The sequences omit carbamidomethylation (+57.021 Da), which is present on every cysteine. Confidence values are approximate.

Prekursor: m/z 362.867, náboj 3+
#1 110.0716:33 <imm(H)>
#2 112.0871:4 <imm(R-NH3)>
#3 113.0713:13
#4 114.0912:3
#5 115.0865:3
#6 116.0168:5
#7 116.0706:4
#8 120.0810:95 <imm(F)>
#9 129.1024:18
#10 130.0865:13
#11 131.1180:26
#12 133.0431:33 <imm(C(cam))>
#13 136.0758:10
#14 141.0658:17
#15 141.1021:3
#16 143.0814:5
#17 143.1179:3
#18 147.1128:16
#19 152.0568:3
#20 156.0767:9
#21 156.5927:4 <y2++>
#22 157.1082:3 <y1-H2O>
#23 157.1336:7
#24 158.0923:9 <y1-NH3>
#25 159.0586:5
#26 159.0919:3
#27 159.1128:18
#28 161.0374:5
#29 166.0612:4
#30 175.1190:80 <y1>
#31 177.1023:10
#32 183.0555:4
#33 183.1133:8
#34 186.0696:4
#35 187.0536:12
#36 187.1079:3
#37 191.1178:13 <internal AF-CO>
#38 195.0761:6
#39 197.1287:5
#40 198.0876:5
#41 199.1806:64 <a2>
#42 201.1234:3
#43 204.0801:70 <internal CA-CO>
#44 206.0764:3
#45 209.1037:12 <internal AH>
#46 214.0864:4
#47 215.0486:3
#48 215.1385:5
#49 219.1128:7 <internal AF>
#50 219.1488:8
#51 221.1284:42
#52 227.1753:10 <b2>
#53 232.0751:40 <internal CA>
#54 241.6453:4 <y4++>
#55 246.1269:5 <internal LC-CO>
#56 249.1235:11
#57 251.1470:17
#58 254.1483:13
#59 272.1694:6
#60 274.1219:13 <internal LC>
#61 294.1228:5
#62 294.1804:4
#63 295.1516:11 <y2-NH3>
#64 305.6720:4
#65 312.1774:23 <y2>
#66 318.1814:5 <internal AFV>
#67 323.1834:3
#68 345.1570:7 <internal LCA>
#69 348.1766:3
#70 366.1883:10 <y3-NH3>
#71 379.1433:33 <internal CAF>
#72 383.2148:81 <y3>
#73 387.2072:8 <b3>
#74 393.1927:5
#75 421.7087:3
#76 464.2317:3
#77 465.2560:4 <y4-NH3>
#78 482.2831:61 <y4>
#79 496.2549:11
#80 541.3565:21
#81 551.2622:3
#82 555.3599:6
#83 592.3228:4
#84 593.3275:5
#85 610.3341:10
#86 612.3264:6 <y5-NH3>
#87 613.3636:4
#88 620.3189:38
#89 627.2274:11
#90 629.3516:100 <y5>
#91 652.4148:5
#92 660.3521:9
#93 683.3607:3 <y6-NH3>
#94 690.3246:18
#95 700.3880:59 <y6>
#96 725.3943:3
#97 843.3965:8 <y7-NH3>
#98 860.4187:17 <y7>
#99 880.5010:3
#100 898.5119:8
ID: LLCAFVAHR
ID confidence: very high, 99%
Close rivals: none close
Modifications: only the fixed ones
Calculated mass: 1085.5804 Da
Explained intensity: 63%
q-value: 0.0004
Measured neutral mass: 1085.579 Da
Residues whose order the peaks leave open: none

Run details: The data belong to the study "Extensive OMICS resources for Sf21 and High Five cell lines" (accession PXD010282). The study's record names Spodoptera frugiperda and Trichoplusia ni. enzyme=trypsin. Peaks come from MaxQuant's processed lists, in which most multiply charged fragments are given as 1+.